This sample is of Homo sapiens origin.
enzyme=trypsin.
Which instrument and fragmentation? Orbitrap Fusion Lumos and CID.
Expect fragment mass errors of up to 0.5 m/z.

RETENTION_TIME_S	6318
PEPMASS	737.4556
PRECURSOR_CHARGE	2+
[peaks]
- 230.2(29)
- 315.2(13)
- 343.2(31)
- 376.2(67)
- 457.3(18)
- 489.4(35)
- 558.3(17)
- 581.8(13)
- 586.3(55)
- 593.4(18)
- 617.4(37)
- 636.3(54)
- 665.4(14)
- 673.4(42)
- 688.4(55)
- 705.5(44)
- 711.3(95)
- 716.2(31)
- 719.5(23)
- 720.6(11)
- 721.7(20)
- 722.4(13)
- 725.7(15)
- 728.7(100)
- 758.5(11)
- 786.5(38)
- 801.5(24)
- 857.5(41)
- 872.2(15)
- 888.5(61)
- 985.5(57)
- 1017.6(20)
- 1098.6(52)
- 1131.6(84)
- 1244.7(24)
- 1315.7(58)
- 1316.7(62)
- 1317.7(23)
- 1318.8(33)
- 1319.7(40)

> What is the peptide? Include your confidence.
#1 [TMT6plex]-INESLAQLK[TMT6plex]: high

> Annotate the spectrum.
315.2 [a1], 343.2 [b1], 376.2 [y1], 457.3 [b2], 489.4 [y2], 558.3 [a3], 586.3 [b3], 617.4 [y3], 673.4 [b4], 688.4 [y4], 728.7 [prec-H2O++], 758.5 [a5], 786.5 [b5], 801.5 [y5], 857.5 [b6], 888.5 [y6], 985.5 [b7], 1017.6 [y7], 1098.6 [b8], 1131.6 [y8]

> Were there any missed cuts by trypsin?
Missed cleavages: none.

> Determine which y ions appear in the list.
y1, y2, y3, y4, y5, y6, y7 and y8.

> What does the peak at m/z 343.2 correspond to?
m/z 343.2: b1, the first residue (I), charge 1+.

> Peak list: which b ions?
b1, b2, b3, b4, b5, b6, b7 and b8.